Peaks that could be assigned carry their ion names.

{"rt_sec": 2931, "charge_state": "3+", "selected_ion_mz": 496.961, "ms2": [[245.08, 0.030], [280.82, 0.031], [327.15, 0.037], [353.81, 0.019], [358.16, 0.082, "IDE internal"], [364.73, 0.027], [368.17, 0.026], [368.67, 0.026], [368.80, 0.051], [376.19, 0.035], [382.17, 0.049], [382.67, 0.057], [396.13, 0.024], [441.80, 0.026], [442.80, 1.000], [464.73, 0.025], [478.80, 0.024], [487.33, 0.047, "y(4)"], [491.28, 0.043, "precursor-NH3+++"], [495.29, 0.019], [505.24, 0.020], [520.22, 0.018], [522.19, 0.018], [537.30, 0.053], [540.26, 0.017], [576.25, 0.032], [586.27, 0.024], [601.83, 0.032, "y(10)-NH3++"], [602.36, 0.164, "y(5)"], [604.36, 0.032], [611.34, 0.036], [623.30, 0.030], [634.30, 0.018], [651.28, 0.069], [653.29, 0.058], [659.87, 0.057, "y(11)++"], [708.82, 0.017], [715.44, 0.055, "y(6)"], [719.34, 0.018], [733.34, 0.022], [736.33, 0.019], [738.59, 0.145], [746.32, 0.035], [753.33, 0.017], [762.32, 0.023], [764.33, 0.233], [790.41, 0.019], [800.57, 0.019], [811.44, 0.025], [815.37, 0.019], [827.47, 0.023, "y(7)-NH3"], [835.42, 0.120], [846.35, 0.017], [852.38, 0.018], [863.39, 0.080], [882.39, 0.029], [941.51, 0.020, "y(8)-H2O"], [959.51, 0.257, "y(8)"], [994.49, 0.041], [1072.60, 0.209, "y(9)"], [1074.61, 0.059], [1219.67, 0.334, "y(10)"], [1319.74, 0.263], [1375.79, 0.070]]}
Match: GIVFIDEIDKIAR
Reliability: high
PTMs: none | Elemental formula: C68H113N17O20 | Calculated mass: 1487.8348 Da | Share of listed intensity explained: 29% | Organism: Flavobacterium johnsoniae | Observed mass: 1487.861 Da | Residues the ladder does not order: G1-I2, D6-E7, K10-R13

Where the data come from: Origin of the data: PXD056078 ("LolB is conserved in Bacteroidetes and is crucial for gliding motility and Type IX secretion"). The sample was obtained from Flavobacterium johnsoniae. The proteins underwent trypsin digestion. The spectra were recorded on timsTOF Pro.